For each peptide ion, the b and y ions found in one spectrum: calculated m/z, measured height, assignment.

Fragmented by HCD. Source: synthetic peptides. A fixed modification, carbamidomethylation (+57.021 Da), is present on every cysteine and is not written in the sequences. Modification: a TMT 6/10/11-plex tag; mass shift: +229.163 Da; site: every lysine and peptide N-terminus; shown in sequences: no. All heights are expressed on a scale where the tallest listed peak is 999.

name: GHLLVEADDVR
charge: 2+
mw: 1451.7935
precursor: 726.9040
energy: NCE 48
ms2:
- [175.119, 509, "y1"]
- [274.187, 999, "y2"]
- [287.192, 250, "b1"]
- [389.214, 90, "y3"]
- [424.251, 559, "b2"]
- [537.335, 320, "b3"]
- [575.278, 40, "y5"]
- [650.419, 130, "b4"]
- [749.487, 30, "b5"]
- [878.530, 10, "b6"]
- [916.473, 20, "y8"]
- [1029.557, 10, "y9"]

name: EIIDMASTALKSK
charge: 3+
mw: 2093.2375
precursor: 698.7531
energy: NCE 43
ms2:
- [359.213, 999, "b1"]
- [376.276, 280, "y1"]
- [410.786, 70, "y3^2"]
- [463.308, 460, "y2"]
- [467.328, 130, "y4^2"]
- [472.297, 549, "b2"]
- [502.847, 110, "y5^2"]
- [553.371, 80, "y6^2"]
- [585.381, 210, "b3"]
- [596.887, 90, "y7^2"]
- [632.405, 70, "y8^2"]
- [697.926, 150, "y9^2"]
- [700.408, 749, "b4"]
- [755.439, 90, "y10^2"]
- [811.981, 80, "y11^2"]
- [816.476, 30, "b11^2"]
- [820.566, 130, "y3"]
- [831.448, 190, "b5"]
- [859.992, 20, "b12^2"]
- [868.523, 50, "y12^2"]
- [902.485, 110, "b6"]
- [933.650, 50, "y4"]
- [989.518, 60, "b7"]
- [1004.687, 50, "y5"]
- [1090.565, 30, "b8"]
- [1105.734, 40, "y6"]
- [1161.602, 40, "b9"]
- [1192.767, 60, "y7"]
- [1263.804, 40, "y8"]
- [1274.686, 20, "b10"]
- [1394.844, 20, "y9"]
- [1509.871, 20, "y10"]

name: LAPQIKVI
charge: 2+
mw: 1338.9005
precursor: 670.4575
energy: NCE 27
ms2:
- [343.254, 460, "b1"]
- [414.291, 999, "b2"]
- [463.815, 50, "y6^2"]
- [499.334, 40, "y7^2"]
- [555.376, 400, "b6^2"]
- [588.428, 120, "y3"]
- [604.910, 889, "b7^2"]
- [639.403, 50, "b4"]
- [701.512, 50, "y4"]
- [752.487, 80, "b5"]
- [926.624, 699, "y6"]
- [997.661, 290, "y7"]

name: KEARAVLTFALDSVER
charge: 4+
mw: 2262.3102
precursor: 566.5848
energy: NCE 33
ms2:
- [175.119, 250, "y1"]
- [294.218, 36, "b1^2"]
- [304.162, 36, "y2"]
- [358.739, 71, "b2^2"]
- [359.690, 71, "y6^2"]
- [403.230, 107, "y3"]
- [443.287, 250, "b8^3"]
- [490.262, 535, "y4"]
- [492.310, 500, "b9^3"]
- [515.989, 999, "b10^3"]
- [553.683, 178, "b11^3"]
- [592.026, 500, "b12^3"]
- [605.289, 820, "y5"]
- [613.903, 107, "b7^2"]
- [621.036, 71, "b13^3"]
- [664.427, 357, "b8^2"]
- [697.073, 71, "b15^3"]
- [718.373, 428, "y6"]
- [737.961, 428, "b9^2"]
- [773.479, 642, "b10^2"]
- [789.410, 250, "y7"]
- [887.535, 36, "b12^2"]
- [931.051, 36, "b13^2"]
- [936.479, 71, "y8"]

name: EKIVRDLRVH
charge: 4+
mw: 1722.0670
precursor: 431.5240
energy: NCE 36
ms2:
- [156.077, 999, "y1"]
- [255.145, 190, "y2"]
- [262.669, 490, "y4^2"]
- [358.739, 699, "b2^2"]
- [362.246, 200, "b5^3"]
- [400.589, 989, "b6^3"]
- [411.246, 80, "y3"]
- [415.281, 879, "b3^2"]
- [438.283, 240, "b7^3"]
- [455.628, 90, "y9^3"]
- [464.815, 350, "b4^2"]
- [490.317, 300, "b8^3"]
- [504.309, 60, "y8^2"]
- [524.330, 709, "y4"]
- [600.379, 360, "b6^2"]
- [639.357, 150, "y5"]
- [656.921, 120, "b7^2"]
- [716.471, 50, "b2"]

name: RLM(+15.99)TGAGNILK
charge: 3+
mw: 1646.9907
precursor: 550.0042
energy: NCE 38
ms2:
- [193.639, 40, "b1^2"]
- [245.184, 20, "y2^2"]
- [323.699, 10, "b3^2"]
- [376.276, 729, "y1"]
- [386.271, 30, "b1"]
- [387.258, 10, "y5^2"]
- [402.734, 20, "b5^2"]
- [438.252, 30, "b6^2"]
- [466.763, 40, "b7^2"]
- [489.360, 999, "y2"]
- [499.355, 40, "b2"]
- [523.784, 250, "b8^2"]
- [580.326, 50, "b9^2"]
- [602.444, 150, "y3"]
- [636.868, 20, "b10^2"]
- [716.487, 40, "y4"]
- [747.438, 50, "b4"]
- [773.508, 60, "y5"]
- [844.545, 10, "y6"]
- [901.567, 60, "y7"]
- [932.518, 10, "b7"]
- [1002.615, 10, "y8"]
- [1046.561, 40, "b8"]

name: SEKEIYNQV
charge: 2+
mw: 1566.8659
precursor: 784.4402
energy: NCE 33
ms2:
- [246.145, 80, "y2"]
- [317.202, 60, "b1"]
- [360.188, 60, "y3"]
- [446.245, 90, "b2"]
- [466.776, 410, "b4^2"]
- [523.318, 460, "b5^2"]
- [604.850, 470, "b6^2"]
- [661.871, 799, "b7^2"]
- [725.901, 999, "b8^2"]
- [803.503, 30, "b3"]
- [932.545, 130, "b4"]
- [1045.629, 140, "b5"]
- [1122.636, 40, "y7"]
- [1208.693, 90, "b6"]
- [1251.678, 30, "y8"]
- [1322.736, 80, "b7"]

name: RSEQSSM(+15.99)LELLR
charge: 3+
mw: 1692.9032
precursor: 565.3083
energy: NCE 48
ms2:
- [175.119, 999, "y1"]
- [193.639, 150, "b1^2"]
- [237.155, 80, "b2^2"]
- [288.203, 110, "y2"]
- [301.677, 370, "b3^2"]
- [365.706, 150, "b4^2"]
- [386.271, 40, "b1"]
- [395.728, 90, "y6^2"]
- [401.287, 350, "y3"]
- [409.222, 110, "b5^2"]
- [439.244, 180, "y7^2"]
- [452.738, 370, "b6^2"]
- [473.303, 30, "b2"]
- [526.256, 90, "b7^2"]
- [530.330, 270, "y4"]
- [602.346, 250, "b3"]
- [643.414, 240, "y5"]
- [730.405, 40, "b4"]
- [817.437, 30, "b5"]
- [904.469, 70, "b6"]

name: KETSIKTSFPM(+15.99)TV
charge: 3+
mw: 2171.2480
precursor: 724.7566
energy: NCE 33
ms2:
- [118.086, 36, "y1"]
- [219.134, 277, "y2"]
- [294.218, 36, "b1^2"]
- [358.739, 108, "b2^2"]
- [366.169, 36, "y3"]
- [409.263, 60, "b3^2"]
- [452.779, 72, "b4^2"]
- [463.222, 505, "y4"]
- [509.321, 48, "b5^2"]
- [587.428, 36, "b1"]
- [610.291, 48, "y5"]
- [687.950, 205, "b6^2"]
- [716.471, 60, "b2"]
- [738.474, 156, "b7^2"]
- [781.990, 602, "b8^2"]
- [855.524, 999, "b9^2"]
- [904.050, 48, "b10^2"]
- [904.550, 48, "b4"]
- [977.568, 156, "b11^2"]
- [1017.634, 12, "b5"]

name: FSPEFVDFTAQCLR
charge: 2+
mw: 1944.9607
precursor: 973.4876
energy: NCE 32
ms2:
- [175.119, 240, "y1"]
- [288.203, 50, "y2"]
- [377.239, 729, "b1"]
- [448.234, 50, "y3"]
- [464.271, 889, "b2"]
- [561.323, 10, "b3"]
- [576.292, 50, "y4"]
- [647.329, 80, "y5"]
- [690.366, 280, "b4"]
- [741.856, 30, "y12^2"]
- [748.377, 90, "y6"]
- [785.372, 30, "y13^2"]
- [837.434, 220, "b5"]
- [895.445, 999, "y7"]
- [936.503, 220, "b6"]
- [1010.472, 250, "y8"]
- [1051.530, 659, "b7"]
- [1109.541, 160, "y9"]
- [1198.598, 100, "b8"]
- [1256.609, 230, "y10"]
- [1299.646, 90, "b9"]
- [1370.683, 70, "b10"]
- [1385.652, 60, "y11"]
- [1482.705, 679, "y12"]
- [1498.742, 70, "b11"]
- [1569.737, 440, "y13"]
- [1658.772, 30, "b12"]
- [1771.856, 50, "b13"]

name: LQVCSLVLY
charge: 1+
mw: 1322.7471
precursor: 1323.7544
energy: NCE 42
ms2:
- [343.254, 689, "b1"]
- [471.313, 999, "b2"]
- [570.381, 280, "b3"]
- [730.412, 370, "b4"]
- [817.444, 280, "b5"]
- [930.528, 50, "b6"]